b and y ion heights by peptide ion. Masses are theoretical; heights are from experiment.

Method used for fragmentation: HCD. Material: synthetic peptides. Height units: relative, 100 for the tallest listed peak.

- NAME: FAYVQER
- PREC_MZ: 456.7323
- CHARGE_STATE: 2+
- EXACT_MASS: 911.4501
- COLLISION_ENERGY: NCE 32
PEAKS
(175.119, 10) "y1"
(219.113, 22) "b2"
(304.162, 4) "y2"
(347.680, 2) "y5²⁺"
(382.176, 4) "b3"
(432.220, 31) "y3"
(531.289, 43) "y4"
(694.352, 100) "y5"
(765.389, 45) "y6"

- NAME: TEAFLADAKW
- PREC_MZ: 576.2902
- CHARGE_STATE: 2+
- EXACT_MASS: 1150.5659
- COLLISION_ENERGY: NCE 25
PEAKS
(205.097, 15) "y1"
(231.098, 82) "b2"
(302.135, 48) "b3"
(333.192, 11) "y2"
(404.229, 14) "y3"
(449.203, 17) "b4"
(461.245, 3) "y8²⁺"
(519.256, 14) "y4"
(562.287, 8) "b5"
(590.293, 46) "y5"
(633.324, 3) "b6"
(703.377, 44) "y6"
(748.351, 4) "b7"
(819.388, 5) "b8"
(850.446, 44) "y7"
(921.483, 100) "y8"
(947.483, 4) "b9"
(1050.526, 4) "y9"

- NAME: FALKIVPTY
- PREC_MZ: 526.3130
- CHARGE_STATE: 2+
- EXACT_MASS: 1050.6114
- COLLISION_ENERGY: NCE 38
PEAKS
(182.081, 100) "y1"
(219.113, 62) "b2"
(283.129, 40) "y2"
(332.197, 26) "b3"
(336.726, 1) "b6²⁺"
(380.182, 56) "y3"
(385.252, 2) "b7²⁺"
(460.292, 26) "b4"
(479.250, 7) "y4"
(573.376, 57) "b5"
(672.444, 60) "b6"
(720.429, 2) "y6"
(769.497, 2) "b7"
(833.513, 4) "y7"
(870.545, 4) "b8"
(904.550, 1) "y8"

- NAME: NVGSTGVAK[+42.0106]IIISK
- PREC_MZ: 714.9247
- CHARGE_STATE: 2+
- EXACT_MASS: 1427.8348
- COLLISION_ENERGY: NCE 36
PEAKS
(147.113, 15) "y1"
(214.119, 100) "b2"
(234.145, 60) "y2"
(271.140, 22) "b3"
(347.229, 42) "y3"
(358.172, 5) "b4"
(457.308, 1) "y8²⁺"
(460.313, 45) "y4"
(516.241, 1) "b6"
(573.397, 30) "y5"
(686.347, 1) "b8"
(743.503, 26) "y6"
(814.540, 51) "y7"
(913.608, 10) "y8"
(970.630, 30) "y9"
(1071.677, 13) "y10"
(1158.709, 8) "y11"
(1215.731, 39) "y12"

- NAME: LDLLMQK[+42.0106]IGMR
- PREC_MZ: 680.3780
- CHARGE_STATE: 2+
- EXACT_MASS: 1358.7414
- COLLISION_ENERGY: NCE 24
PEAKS
(175.119, 9) "y1"
(229.118, 12) "b2"
(306.159, 10) "y2"
(342.202, 61) "b3"
(363.181, 44) "y3"
(453.238, 11) "y7²⁺"
(455.286, 22) "b4"
(476.265, 26) "y4"
(509.780, 10) "y8²⁺"
(566.323, 27) "y9²⁺"
(586.327, 12) "b5"
(623.836, 3) "y10²⁺"
(646.370, 27) "y5"
(714.385, 6) "b6"
(774.429, 61) "y6"
(884.491, 14) "b7"
(905.470, 100) "y7"
(997.575, 14) "b8"
(1018.554, 35) "y8"
(1054.597, 5) "b9"
(1131.638, 9) "y9"
(1185.637, 2) "b10"
(1246.665, 5) "y10"

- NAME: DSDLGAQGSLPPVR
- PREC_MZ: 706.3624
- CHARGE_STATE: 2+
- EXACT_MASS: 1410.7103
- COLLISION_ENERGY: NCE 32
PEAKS
(175.119, 10) "y1"
(203.066, 8) "b2"
(318.093, 39) "b3"
(371.240, 11) "y3"
(431.177, 4) "b4"
(468.293, 100) "y4"
(488.199, 8) "b5"
(559.236, 11) "b6"
(581.377, 14) "y5"
(668.409, 12) "y6"
(687.294, 3) "b7"
(725.430, 64) "y7"
(744.316, 3) "b8"
(853.489, 48) "y8"
(924.526, 26) "y9"
(981.548, 84) "y10"
(1094.632, 7) "y11"
(1209.659, 1) "y12"